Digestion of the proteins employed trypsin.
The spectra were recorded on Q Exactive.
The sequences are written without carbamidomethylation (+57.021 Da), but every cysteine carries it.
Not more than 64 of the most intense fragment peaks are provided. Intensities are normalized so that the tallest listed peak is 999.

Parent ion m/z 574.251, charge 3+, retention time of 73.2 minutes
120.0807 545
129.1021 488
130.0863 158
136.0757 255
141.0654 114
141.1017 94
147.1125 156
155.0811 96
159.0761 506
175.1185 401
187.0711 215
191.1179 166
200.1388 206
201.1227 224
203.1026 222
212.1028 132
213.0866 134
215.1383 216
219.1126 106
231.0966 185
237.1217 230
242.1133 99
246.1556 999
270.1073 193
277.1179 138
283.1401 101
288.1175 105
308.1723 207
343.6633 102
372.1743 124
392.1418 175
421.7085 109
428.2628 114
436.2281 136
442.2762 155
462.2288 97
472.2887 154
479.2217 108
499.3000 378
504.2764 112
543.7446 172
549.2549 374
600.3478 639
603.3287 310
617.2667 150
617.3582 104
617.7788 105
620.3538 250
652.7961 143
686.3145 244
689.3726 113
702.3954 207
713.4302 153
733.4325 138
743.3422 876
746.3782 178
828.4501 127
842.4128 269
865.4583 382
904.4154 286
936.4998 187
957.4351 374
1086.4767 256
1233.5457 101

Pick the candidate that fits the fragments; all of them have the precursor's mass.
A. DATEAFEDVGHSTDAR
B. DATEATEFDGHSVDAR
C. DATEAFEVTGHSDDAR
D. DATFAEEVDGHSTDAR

Candidate A. Matched b and y ion counts: 17 for A, 7 for B, 11 for C and 14 for D.

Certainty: 0.99
Identified fragments:
  120.0807 Imm-F
  159.0761 a2
  175.1185 y1
  187.0711 b2
  191.1179 internal-AF-CO
  203.1026 internal-TE-CO
  213.0866 internal-TE-H2O
  219.1126 internal-AF
  231.0966 internal-TE
  246.1556 y2
  270.1073 b3-H2O
  277.1179 internal-FE
  288.1175 b3
  343.6633 y6++
  372.1743 y7++
  392.1418 internal-FED
  421.7085 y8++
  462.2288 y4
  479.2217 y9++
  543.7446 y10++
  652.7961 y12++
  686.3145 y6
  743.3422 y7
  842.4128 y8
  957.4351 y9
  1086.4767 y10
  1233.5457 y11